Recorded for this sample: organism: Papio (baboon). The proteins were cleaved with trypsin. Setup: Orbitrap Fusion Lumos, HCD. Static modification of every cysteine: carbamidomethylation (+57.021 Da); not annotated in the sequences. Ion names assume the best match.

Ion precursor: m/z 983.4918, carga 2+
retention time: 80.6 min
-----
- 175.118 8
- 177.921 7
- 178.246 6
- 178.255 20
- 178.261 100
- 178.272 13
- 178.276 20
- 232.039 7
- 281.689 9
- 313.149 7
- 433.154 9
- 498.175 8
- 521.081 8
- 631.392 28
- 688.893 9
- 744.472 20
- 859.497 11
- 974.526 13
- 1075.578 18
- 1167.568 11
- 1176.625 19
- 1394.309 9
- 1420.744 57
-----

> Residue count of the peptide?
Its length is 17 residues.

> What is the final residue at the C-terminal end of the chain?
Residue: arginine (R).

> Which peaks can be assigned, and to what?
- 175.118: y1 +R
- 631.392: y5
- 744.472: y6 +I
- 859.497: y7 +D
- 974.526: y8 +D
- 1075.578: y9 +T
- 1176.625: y10 +T
- 1420.744: y12 +PF
- 433.154: int(TSDE)

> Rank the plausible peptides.
ITSDEPFTTDDIPVFLR (firm)

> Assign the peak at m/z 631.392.
m/z 631.392: y5, the last 5 residues (PVFLR), charge 1+.